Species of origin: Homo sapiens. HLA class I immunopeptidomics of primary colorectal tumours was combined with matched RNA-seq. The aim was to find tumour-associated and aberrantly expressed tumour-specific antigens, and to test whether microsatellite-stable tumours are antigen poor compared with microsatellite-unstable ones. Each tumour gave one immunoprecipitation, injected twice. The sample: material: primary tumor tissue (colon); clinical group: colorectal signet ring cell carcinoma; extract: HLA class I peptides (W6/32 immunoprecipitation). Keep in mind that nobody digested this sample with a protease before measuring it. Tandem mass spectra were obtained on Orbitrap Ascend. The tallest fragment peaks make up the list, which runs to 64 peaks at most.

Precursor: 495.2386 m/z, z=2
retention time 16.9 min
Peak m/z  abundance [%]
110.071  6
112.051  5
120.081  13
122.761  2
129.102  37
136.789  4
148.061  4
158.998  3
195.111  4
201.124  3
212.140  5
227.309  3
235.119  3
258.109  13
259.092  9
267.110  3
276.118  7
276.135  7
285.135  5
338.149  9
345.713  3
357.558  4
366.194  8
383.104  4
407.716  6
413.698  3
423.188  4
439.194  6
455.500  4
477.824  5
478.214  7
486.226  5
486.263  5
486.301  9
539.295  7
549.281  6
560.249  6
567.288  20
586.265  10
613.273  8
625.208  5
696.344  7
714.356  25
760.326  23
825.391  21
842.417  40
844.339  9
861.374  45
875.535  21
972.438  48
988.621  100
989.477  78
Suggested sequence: KTAEHFQE
Posterior probability: 0.99
Modified residues: none; Elemental formula: C43H64N12O15; Calculated mass: 988.4614 Da; Precursor error: +1.2 ppm; Backbone bonds with an ion: 6 of 7; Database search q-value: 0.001; Organism: Homo sapiens; Measured neutral mass: 988.463 Da
Assignments:
110.071,imm. H
120.081,imm. F
148.061,y1
212.140,b2-H2O
258.109,y2-H2O
259.092,y2-NH3
276.118,y2
338.149,AEH internal
423.188,y3
439.194,TAEH internal
539.295,a5
549.281,b5-H2O
560.249,y4
567.288,b5
696.344,b6-H2O
714.356,b6
760.326,y6
825.391,b7-NH3
842.417,b7
844.339,y7-NH3
861.374,y7